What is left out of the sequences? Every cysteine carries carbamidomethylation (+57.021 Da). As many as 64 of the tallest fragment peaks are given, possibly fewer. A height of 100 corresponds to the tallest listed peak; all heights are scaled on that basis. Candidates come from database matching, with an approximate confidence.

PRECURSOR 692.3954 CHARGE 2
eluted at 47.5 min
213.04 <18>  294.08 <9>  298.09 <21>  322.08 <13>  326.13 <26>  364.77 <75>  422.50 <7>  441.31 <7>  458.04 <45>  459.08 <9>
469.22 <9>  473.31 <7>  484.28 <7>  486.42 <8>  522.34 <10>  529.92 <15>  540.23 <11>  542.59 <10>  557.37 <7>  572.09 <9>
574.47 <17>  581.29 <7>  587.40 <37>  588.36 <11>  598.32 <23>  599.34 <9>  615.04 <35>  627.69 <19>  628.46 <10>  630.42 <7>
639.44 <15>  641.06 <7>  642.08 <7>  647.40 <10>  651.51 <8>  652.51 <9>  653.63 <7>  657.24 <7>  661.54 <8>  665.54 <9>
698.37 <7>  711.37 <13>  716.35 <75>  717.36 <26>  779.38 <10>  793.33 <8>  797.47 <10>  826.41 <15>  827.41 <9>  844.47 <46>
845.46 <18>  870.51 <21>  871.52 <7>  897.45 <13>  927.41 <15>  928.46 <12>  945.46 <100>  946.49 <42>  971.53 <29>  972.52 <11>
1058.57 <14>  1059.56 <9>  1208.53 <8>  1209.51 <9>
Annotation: 213.04 [b2] | 298.09 [a3] | 326.13 [b3] | 441.31 [y4-NH3] | 473.31 [y8^2] | 522.34 [b5-H2O] | 529.92 [y9^2] | 540.23 [b5] | 587.40 [y5] | 588.36 [y5+i] | 615.04 [y11^2] | 698.37 [y6-H2O] | 716.35 [y6] | 717.36 [y6+i] | 779.38 [b7-H2O] | 797.47 [b7] | 826.41 [y7-H2O] | 844.47 [y7] | 845.46 [y7+i] | 945.46 [y8] | 946.49 [y8+i] | 1058.57 [y9] | 1059.56 [y9+i] | 1209.51 [b11]
Match: [+26.0157]-EGLITKEEAVLR 0.85
Modifications: an acetaldehyde adduct on the N-terminus; Monoisotopic mass: 1382.7769 Da; Backbone bonds with an ion: 8 of 11; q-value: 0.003; Protein match: pyruvate, phosphate dikinase (TCDM_00696, V5BBD4); Observed mass: 1382.776 Da

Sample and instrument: Sample organism: Trypanosoma cruzi Dm28c. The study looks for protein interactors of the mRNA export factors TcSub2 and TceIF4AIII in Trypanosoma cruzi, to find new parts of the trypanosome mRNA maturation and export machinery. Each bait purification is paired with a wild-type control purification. The enzyme used for digestion was trypsin. Which instrument? LTQ Orbitrap XL ETD. Low-resolution MS/MS; allow 0.5 m/z on fragment masses.